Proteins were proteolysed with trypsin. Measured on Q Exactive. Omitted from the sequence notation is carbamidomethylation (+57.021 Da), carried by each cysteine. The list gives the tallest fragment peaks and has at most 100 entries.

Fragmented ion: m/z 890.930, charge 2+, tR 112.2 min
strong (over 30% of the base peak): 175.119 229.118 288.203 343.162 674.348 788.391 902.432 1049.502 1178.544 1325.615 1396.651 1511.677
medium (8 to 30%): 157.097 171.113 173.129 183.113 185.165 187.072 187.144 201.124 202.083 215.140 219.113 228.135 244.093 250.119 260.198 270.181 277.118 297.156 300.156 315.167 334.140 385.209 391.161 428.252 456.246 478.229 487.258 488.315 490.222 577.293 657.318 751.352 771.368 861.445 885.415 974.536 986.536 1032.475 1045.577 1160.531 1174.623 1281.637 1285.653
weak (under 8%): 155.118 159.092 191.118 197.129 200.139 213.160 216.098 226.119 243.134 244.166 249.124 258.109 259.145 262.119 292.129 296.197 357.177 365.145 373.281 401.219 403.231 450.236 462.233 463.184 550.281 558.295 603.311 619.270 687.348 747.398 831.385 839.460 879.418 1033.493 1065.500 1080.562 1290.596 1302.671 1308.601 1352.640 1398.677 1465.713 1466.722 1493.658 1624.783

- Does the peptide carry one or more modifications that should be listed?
  Negative.

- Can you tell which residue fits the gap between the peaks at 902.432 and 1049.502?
  Observed difference: 147.070. Matching residue: phenylalanine (F). Residue mass: 147.068.

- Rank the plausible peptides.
  1. GVIDAFEFNNPSSDLR, 99%

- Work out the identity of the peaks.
  175.12 is y1, 288.20 is y2, 403.23 is y3, 577.29 is y5, 674.35 is y6, 788.39 is y7, 902.43 is y8, 1049.50 is y9, 1178.54 is y10, 1325.62 is y11, 1396.65 is y12, 1511.68 is y13, 157.10 is b2, 270.18 is b3, 385.21 is b4, 456.25 is b5, 603.31 is b6, 879.42 is b8, 1493.66 is b14, 657.32 is y6-NH3, 771.37 is y7-NH3, 885.42 is y8-NH3, 1032.48 is y9-NH3, 1160.53 is y10-H2O, 428.25 is a5, 185.17 is internal VI-CO, 187.07 is internal DA, 191.12 is internal AF-CO, 201.12 is internal ID-CO, 213.16 is internal VI, 219.11 is internal AF, 229.12 is internal ID, 249.12 is internal FE-CO, 262.12 is internal FN, 277.12 is internal FE, 300.16 is internal IDA, 334.14 is internal DAF, 391.16 is internal EFN, 463.18 is internal DAFE